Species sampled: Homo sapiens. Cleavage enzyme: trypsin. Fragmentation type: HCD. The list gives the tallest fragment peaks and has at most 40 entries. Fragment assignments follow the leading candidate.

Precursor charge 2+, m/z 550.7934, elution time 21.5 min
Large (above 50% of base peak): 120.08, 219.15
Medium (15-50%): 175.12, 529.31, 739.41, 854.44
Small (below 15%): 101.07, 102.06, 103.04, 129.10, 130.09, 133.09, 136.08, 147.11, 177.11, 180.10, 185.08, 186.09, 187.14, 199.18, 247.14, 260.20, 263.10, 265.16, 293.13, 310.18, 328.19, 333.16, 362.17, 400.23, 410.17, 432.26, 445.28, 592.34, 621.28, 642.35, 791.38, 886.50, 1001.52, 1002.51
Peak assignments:
y1 147.11
y2 260.20
y4 445.28
y5 592.34
y6 739.41
y7 854.44
y8 1001.52
b2 247.14
b3 362.17
y1-H2O 129.10
y1-NH3 130.09
a2 219.15
int GQ 186.09
int FD 263.10
int FGQ 333.16
int FDF 410.17
immonium Q 101.07
immonium F 120.08
First choice: VFDFFGQIK 0.99
PTMs: none
Chemical formula: C55H77N11O13
Calculated monoisotopic mass: 1099.5702 Da
Mass error: +1.8 ppm
Matched intensity: 64%
Backbone bonds with an ion: 7 of 8
Protein match: E3 ubiquitin-protein ligase NHLRC1 (NHLRC1, Q6VVB1)
Position in protein: 200-208